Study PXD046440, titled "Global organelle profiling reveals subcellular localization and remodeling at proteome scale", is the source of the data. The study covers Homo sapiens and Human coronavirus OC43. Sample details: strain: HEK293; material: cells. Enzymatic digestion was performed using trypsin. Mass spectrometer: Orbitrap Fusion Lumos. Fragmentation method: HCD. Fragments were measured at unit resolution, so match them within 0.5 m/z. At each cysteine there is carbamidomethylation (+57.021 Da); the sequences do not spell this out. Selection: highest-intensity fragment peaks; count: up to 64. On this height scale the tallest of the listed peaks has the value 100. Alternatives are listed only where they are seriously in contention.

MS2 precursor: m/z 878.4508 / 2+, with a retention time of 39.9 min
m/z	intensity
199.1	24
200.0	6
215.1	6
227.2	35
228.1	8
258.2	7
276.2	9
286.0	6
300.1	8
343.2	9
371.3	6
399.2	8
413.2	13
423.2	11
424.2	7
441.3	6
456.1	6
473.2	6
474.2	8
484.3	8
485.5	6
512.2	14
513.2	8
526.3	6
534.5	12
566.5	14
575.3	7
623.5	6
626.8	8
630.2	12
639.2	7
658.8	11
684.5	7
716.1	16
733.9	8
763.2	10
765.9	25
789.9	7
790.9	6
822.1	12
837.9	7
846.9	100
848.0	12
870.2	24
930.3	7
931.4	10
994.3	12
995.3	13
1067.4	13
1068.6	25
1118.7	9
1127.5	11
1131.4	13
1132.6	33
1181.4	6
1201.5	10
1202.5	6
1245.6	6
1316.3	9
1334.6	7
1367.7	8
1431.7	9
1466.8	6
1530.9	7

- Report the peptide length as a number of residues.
  Residues: 15.

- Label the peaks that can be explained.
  {"276.2": "y2", "639.2": "y5", "994.3": "y8", "1131.4": "y9", "566.5": "y9^2+", "716.1": "y12^2+", "822.1": "y14^2+", "227.2": "b2", "441.3": "b4", "512.2": "b5", "258.2": "y2-18", "1201.5": "b11-17", "199.1": "a2", "413.2": "a4", "484.3": "a5", "423.2": "y3 or b4-18", "870.2": "parent-17^2+", "1202.5": "b11-17 isotope"}

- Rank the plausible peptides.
  * LLVDAIHNQLTDM[Oxidation]EK (0.99)

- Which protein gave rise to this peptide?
  Ufm1-specific protease 2 (UFSP2, Q9NUQ7, Homo sapiens), residues 168 to 182.

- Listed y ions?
  y2, y5, y8, y9, y12 and y14.